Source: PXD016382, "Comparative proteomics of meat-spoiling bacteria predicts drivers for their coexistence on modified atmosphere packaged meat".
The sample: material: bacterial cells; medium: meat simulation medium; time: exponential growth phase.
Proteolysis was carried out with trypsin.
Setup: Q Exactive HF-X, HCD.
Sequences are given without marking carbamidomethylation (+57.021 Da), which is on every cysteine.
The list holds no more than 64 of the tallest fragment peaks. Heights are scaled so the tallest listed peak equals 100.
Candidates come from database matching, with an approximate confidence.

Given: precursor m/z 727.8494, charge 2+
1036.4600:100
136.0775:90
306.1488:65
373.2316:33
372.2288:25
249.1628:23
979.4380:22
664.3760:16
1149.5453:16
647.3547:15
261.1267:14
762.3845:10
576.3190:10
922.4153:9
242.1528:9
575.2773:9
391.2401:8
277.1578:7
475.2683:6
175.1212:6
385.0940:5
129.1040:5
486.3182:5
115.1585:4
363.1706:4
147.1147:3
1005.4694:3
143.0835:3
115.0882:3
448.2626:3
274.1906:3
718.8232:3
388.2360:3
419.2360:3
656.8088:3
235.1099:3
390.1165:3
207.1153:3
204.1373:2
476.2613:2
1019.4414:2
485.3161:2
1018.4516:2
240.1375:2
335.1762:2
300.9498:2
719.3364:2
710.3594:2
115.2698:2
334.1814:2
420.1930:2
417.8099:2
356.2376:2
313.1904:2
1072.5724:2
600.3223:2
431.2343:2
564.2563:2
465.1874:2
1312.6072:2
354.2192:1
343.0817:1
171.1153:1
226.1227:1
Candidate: AAYIGGCDATSNVR
Confidence: high, 99%
Calculated mass: 1453.6620 Da
Precursor error: +15.3 ppm
Explained intensity: 72%
Cleavages seen: 12 of 13
Neutral mass: 1453.684 Da
Residues whose order the peaks leave open: none
Assignments:
1036.4600:100 (y10)
136.0775:90 (immonium Y)
306.1488:65 (b3)
373.2316:33 (n/a)
372.2288:25 (n/a)
249.1628:23 (int(YI-CO))
979.4380:22 (y9)
664.3760:16 (n/a)
1149.5453:16 (y11)
647.3547:15 (y6)
261.1267:14 (n/a)
762.3845:10 (y7)
576.3190:10 (y5)
922.4153:9 (y8)
242.1528:9 (n/a)
575.2773:9 (y11^2)
391.2401:8 (a4)
277.1578:7 (int(YI))
475.2683:6 (y4)
175.1212:6 (y1)
385.0940:5 (n/a)
129.1040:5 (n/a)
486.3182:5 (n/a)
115.1585:4 (n/a)
363.1706:4 (n/a)
147.1147:3 (n/a)
1005.4694:3 (n/a)
143.0835:3 (b2)
115.0882:3 (a2)
448.2626:3 (a5)
274.1906:3 (y2)
718.8232:3 (n/a)
388.2360:3 (y3)
419.2360:3 (b4)
656.8088:3 (y12^2)
235.1099:3 (int(AY))
390.1165:3 (n/a)
207.1153:3 (int(AY-CO))
204.1373:2 (n/a)
476.2613:2 (b5)
1019.4414:2 (y10-NH3)
485.3161:2 (n/a)
1018.4516:2 (y10-H2O)
240.1375:2 (n/a)
335.1762:2 (n/a)
300.9498:2 (n/a)
719.3364:2 (p-NH3^2)
710.3594:2 (n/a)
115.2698:2 (n/a)
334.1814:2 (int(YIG))
420.1930:2 (n/a)
417.8099:2 (n/a)
356.2376:2 (n/a)
313.1904:2 (n/a)
1072.5724:2 (n/a)
600.3223:2 (n/a)
431.2343:2 (n/a)
564.2563:2 (n/a)
465.1874:2 (n/a)
1312.6072:2 (y12)
354.2192:1 (n/a)
343.0817:1 (n/a)
171.1153:1 (int(IG))
226.1227:1 (n/a)